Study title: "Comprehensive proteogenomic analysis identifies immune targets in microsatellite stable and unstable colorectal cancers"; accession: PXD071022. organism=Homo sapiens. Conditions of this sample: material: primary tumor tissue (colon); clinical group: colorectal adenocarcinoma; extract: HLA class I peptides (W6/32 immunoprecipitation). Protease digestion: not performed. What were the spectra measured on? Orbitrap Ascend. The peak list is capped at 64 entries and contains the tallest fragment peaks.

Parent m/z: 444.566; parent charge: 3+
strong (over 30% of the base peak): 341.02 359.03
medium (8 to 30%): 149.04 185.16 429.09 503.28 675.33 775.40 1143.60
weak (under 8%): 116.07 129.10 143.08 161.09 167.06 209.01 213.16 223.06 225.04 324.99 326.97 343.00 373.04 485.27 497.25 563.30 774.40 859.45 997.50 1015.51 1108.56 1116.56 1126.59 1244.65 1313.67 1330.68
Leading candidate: STQRPDGTWRK
Reliability: strong
Elemental formula: C56H90N20O18
Calculated mass: 1330.6742 Da
Explained intensity: 10%
Backbone bonds with an ion: 3 of 10
Protein match: Partner of Y14 and mago (PYM1, Q9BRP8)
Protein positions: 18-28
Protein's organism: Homo sapiens
Neutral mass: 1330.676 Da
Stretches of unproven order: Q3-R4, P5-K11
Matched peaks: {"129.10": "y1-H2O", "161.09": "a2", "563.30": "y9-H2O++", "859.45": "y7", "1126.59": "y9-NH3", "1143.60": "y9", "1244.65": "y10"}